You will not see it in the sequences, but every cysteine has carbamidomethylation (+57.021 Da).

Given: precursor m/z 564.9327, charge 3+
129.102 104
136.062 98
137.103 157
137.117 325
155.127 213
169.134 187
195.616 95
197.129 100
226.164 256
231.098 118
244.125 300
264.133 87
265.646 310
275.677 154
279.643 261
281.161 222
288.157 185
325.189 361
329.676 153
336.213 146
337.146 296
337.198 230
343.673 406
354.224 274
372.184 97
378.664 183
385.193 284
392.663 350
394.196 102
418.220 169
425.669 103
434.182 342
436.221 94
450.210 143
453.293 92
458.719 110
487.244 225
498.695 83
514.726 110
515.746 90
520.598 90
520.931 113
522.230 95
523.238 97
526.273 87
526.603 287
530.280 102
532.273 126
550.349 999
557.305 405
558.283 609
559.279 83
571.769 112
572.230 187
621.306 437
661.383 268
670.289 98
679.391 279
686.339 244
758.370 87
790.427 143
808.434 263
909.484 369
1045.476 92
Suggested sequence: NR[Label:13C(6)15N(4)]HS[Phospho]AQTEEPVQAK[Label:13C(6)15N(2)]
ID confidence: 99%
Modifications: a heavy SILAC label on R2, phosphorylation on S4 and a heavy SILAC label on K14
Chemical formula: C53[13C]12H108N17[15N]6O27P
Mass error: +0.9 ppm
Explained intensity: 71%
Backbone bonds with an ion: 10 of 13
Organism: Homo sapiens
Measured neutral mass: 1691.776 Da
Peak annotations:
137.117,y1-H2O
155.127,y1
169.134,int. PV-CO
197.129,int. PV
226.164,y2
231.098,int. TE
244.125,b4-H3PO4++
264.133,b2-NH3
275.677,y5++
279.643,b5-H3PO4++
281.161,b2
325.189,int. PVQ
336.213,y3-H2O
337.198,y3-NH3
343.673,b6-H3PO4++
354.224,y3
392.663,b6++
394.196,b7-H3PO4++
418.220,b3
434.182,b7-H2O++
453.293,y4
458.719,b8-H3PO4++
487.244,b4-H3PO4
523.238,b9-H3PO4++
532.273,precursor-H3PO4+++
550.349,y5
558.283,b5-H3PO4
559.279,b5-H3PO4 isotope
571.769,b10-H3PO4++
572.230,b9++
621.306,b11-H3PO4++
661.383,y6-H2O
670.289,b11++
679.391,y6
686.339,b6-H3PO4
790.427,y7-H2O
808.434,y7
909.484,y8
1045.476,b9-H3PO4

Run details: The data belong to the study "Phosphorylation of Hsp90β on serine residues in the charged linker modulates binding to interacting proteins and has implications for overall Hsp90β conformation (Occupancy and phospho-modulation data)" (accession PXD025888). The material is from Homo sapiens. Acquisition instrument: Orbitrap Fusion.